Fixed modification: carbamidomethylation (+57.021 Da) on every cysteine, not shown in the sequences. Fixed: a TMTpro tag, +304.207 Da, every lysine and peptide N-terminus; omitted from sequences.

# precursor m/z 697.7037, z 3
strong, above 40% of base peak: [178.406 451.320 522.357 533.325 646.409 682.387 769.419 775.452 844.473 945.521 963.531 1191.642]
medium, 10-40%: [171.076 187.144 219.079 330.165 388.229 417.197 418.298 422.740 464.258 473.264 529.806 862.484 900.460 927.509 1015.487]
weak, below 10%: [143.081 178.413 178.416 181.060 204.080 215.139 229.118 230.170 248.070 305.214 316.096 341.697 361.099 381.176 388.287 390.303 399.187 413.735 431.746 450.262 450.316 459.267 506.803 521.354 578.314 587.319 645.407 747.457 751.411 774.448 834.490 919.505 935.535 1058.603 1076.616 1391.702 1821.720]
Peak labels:
522.357  y2
451.320  y1
775.452  b4
945.521  b6-H2O
646.409  b3
682.387  y3
769.419  y4
533.325  b2
1191.642  b8
963.531  b6
844.473  b5-H2O
862.484  b5
1015.487  y6
418.298  b1
900.460  y5
330.165  internal LES
417.197  internal STID
219.079  internal MS
187.144  internal TI-CO
1058.603  b7-H2O
305.214  tag ion
1076.616  b7
341.697  y3 2+
747.457  a4
390.303  a1
248.070  internal SC
229.118  internal DL
1391.702  b10-H2O
751.411  y4-H2O
215.139  internal TI
935.535  a6
834.490  a5
Hits:
1) IDLESTIDMSCAK (0.99)
Formula: C76[13C]14H153N17[15N]4O30S2
Precursor mass error: +0.4 ppm
Explained intensity: 73%
Bonds covered: 12 of 12
Measured neutral mass: 2090.089 Da

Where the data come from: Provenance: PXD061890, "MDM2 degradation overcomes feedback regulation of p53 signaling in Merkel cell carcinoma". This sample is of Homo sapiens origin. The enzyme used for digestion was trypsin. The instrument was Orbitrap Fusion Lumos, and the fragmentation method was HCD.